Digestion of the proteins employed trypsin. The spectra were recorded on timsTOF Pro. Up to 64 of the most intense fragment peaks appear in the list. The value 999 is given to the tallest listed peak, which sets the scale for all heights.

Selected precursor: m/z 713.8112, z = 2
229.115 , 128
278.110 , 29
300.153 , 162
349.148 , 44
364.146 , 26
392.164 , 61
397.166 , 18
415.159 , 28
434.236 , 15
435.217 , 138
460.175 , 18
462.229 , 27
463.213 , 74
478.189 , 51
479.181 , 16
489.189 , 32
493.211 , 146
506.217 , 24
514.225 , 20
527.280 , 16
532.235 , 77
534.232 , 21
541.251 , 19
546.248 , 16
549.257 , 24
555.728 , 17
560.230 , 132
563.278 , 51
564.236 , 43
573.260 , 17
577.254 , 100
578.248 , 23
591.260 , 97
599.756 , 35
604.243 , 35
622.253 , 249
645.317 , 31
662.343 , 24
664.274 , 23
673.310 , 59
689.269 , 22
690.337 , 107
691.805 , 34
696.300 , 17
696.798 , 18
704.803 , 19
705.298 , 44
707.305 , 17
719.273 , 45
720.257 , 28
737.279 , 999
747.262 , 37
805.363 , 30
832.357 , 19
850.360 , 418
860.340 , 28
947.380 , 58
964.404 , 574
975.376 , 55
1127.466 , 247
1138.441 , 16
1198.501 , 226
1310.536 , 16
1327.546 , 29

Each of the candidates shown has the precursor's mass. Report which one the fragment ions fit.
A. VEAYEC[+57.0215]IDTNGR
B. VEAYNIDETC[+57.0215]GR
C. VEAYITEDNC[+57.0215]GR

B, which is VEAYNIDETC[+57.0215]GR.

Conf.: high
Annotated peaks: b2 (229.12), int(YN) (278.11), b3 (300.15), int(AYN) (349.15), int(EAY) (364.15), y3 (392.16), a4 (435.22), int(AYNI) (462.23), b4 (463.21), int(EAYN) (478.19), y4 (493.21), int(YNID) (506.22), a5 (549.26), y9-NH3++ (555.73), b5-NH3 (560.23), y9++ (564.24), b5 (577.25), y10++ (599.76), y5-H2O (604.24), y5 (622.25), a6 (662.34), y11++ (664.27), b6-NH3 (673.31), b6 (690.34), parent-H2O++ (704.80), parent-NH3++ (705.30), y6-H2O (719.27), y6-NH3 (720.26), y6 (737.28), b7 (805.36), y7-H2O (832.36), y7 (850.36), y8-NH3 (947.38), y8 (964.40), y9 (1127.47), y10 (1198.50), y11 (1327.55)